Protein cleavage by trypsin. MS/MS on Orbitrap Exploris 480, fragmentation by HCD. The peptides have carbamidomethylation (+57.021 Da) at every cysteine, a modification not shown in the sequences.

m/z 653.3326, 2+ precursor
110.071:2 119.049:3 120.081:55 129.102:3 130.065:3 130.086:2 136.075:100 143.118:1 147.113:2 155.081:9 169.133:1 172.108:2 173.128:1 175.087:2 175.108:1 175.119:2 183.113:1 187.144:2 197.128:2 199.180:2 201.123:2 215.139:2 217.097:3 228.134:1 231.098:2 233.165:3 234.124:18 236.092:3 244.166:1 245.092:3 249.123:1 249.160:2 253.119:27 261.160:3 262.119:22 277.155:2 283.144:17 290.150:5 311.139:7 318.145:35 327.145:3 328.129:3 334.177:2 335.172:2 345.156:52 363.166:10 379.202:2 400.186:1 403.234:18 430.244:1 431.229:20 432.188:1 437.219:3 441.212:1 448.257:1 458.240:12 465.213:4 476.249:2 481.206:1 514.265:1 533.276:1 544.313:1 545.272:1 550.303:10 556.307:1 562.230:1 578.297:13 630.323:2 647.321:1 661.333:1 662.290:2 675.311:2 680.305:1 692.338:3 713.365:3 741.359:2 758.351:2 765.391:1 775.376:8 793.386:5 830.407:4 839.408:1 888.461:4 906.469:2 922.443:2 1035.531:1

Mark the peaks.
120.08 = imm. F, 136.08 = imm. Y, 155.08 = internal-PG, 187.14 = internal-TI-28, 197.13 = internal-TI-18, 215.14 = internal-TI, 233.17 = internal-IF-28, 234.12 = a2, 245.09 = b2-17, 249.12 = internal-FT, 249.16 = internal-YI-28, 253.12 = y2, 261.16 = internal-IF, 262.12 = b2, 277.16 = internal-YI, 283.14 = internal-FY-28, 311.14 = internal-FY, 318.15 = internal-PGY, 334.18 = internal-GYI, 335.17 = a3, 345.16 = b3-18, 363.17 = b3, 400.19 = y3, 431.23 = internal-IPGY, 448.26 = a4, 458.24 = b4-18, 476.25 = b4, 578.30 = internal-PGYIF, 630.32 = b6, 741.36 = internal-PGYIFY, 765.39 = a7, 775.38 = b7-18, 793.39 = b7, 830.41 = y7, 888.46 = b8-18, 906.47 = b8, 1035.53 = b9-18

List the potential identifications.
NFTIPGYIFYA (firm)

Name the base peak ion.
The annotation at m/z 136.075 is imm. Y, which stands for the immonium ion of tyrosine.

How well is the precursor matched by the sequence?
The m/z calculates to 653.3293, so the error is +5.0 ppm.